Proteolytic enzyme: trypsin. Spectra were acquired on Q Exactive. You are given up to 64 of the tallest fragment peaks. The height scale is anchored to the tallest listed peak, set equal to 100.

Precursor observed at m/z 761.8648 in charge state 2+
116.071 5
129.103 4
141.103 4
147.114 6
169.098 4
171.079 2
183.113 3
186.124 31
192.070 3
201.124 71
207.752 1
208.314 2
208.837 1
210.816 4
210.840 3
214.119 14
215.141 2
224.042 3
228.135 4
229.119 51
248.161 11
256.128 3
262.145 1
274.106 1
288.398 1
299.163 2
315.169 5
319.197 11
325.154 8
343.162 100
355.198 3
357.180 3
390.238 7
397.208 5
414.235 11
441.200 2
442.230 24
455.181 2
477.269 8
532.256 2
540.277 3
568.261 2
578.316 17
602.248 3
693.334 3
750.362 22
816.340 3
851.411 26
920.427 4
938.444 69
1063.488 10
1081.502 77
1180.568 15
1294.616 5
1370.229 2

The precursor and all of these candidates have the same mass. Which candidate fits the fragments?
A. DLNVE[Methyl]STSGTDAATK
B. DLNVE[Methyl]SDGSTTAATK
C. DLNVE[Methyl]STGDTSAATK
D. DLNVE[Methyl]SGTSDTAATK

C fits best.

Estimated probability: 0.90
Identified fragments: {"147.11": "y1", "248.16": "y2", "319.20": "y3", "390.24": "y4", "477.27": "y5", "578.32": "y6", "693.33": "y7", "750.36": "y8", "851.41": "y9", "938.44": "y10", "1081.50": "y11", "1180.57": "y12", "1294.62": "y13", "229.12": "b2", "343.16": "b3", "442.23": "b4", "129.10": "y1-H2O", "920.43": "y10-H2O", "1063.49": "y11-H2O", "532.26": "y11-H2O^2+", "325.15": "b3-H2O", "568.26": "b5-NH3", "201.12": "a2", "315.17": "a3", "414.24": "a4", "186.12": "internal NV-CO", "214.12": "internal NV", "228.14": "internal LN", "274.11": "internal TGD", "357.18": "internal NVE[Methyl]"}